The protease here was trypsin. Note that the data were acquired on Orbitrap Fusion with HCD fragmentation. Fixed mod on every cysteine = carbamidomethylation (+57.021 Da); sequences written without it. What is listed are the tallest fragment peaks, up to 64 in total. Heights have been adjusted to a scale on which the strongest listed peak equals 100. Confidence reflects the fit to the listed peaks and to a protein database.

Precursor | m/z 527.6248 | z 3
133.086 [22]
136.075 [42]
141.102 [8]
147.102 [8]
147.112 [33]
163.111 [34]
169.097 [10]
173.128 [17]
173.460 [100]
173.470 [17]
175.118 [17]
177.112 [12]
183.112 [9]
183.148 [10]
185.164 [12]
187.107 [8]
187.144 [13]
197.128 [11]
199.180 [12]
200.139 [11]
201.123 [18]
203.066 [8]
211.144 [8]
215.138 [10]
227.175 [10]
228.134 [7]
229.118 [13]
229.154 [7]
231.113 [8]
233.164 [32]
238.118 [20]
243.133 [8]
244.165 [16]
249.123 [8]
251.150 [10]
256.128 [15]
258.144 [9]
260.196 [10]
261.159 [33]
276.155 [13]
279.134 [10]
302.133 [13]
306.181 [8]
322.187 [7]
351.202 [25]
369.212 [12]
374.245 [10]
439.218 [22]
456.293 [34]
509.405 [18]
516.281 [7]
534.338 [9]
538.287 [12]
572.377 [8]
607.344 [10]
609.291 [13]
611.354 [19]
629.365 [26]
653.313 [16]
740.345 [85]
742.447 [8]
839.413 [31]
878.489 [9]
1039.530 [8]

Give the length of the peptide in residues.
The peptide has 14 residues.

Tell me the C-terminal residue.
Lysine (K).

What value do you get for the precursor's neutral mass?
In daltons, 1579.853, from (m/z − 1.00728) × 3.

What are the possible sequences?
IFIPASLVSDVYEK
Est. probability: 99%

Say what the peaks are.
mz,ion
136.075,immonium Y
147.112,y(1)
233.164,a(2)
238.118,internal-PAS-H2O
256.128,internal-PAS
258.144,y(2)-H2O
261.159,b(2)
276.155,y(2)
302.133,internal-VSD
369.212,internal-IPAS
374.245,b(3)
439.218,y(3)
538.287,y(4)
611.354,b(6)-H2O
629.365,b(6)
653.313,y(5)
740.345,y(6)
742.447,b(7)
839.413,y(7)
1039.530,y(9)

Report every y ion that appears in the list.
y1, y2, y3, y4, y5, y6, y7 and y9.

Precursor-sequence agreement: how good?
Computed m/z 527.6239, giving +1.8 ppm error.